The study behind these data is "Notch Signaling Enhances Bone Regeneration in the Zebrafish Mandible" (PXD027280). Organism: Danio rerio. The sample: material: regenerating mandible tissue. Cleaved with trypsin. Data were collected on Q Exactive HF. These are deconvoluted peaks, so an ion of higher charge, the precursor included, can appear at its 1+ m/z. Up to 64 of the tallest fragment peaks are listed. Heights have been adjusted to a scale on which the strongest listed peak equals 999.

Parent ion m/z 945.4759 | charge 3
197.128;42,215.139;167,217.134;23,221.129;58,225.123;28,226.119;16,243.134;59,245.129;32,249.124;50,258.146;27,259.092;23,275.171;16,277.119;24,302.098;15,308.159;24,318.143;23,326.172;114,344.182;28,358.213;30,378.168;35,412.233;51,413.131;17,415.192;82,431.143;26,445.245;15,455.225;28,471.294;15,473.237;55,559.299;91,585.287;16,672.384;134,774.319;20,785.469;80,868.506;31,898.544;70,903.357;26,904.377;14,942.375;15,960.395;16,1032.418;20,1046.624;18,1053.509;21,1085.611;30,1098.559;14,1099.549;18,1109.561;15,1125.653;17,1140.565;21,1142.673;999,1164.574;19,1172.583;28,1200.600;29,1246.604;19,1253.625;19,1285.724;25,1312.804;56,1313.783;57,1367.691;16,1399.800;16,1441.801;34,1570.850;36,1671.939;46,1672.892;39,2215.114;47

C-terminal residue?
That is lysine (K).

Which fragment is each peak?
1142.673: y9
215.139: a2
672.384: y5
326.172: b3-H2O
559.299: y4
785.469: y6
898.544: y7
243.134: b2
221.129: TF-CO internal
473.237: b4-H2O
412.233: y3
249.124: TF internal
2215.114: y19
1671.939: y14
1570.850: y13
378.168: TFE internal
1441.801: y12
245.129: PF internal
358.213: IPF internal
1172.583: y20²⁺
344.182: b3
225.123: b2-H2O
258.146: y2-NH3
431.143: EN[Deamidated]GE internal
903.357: b8-H2O
277.119: FE internal
259.092: EE internal
217.134: PF-CO internal
1032.418: b9-H2O
774.319: b7-H2O
1099.549: y19-NH3²⁺
1125.653: y9-NH3
275.171: y2
471.294: IPFL internal
302.098: EN[Deamidated]G internal

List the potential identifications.
#1 EITFEN[Deamidated]GEELTEEGIPFLILFHQK (fairly high)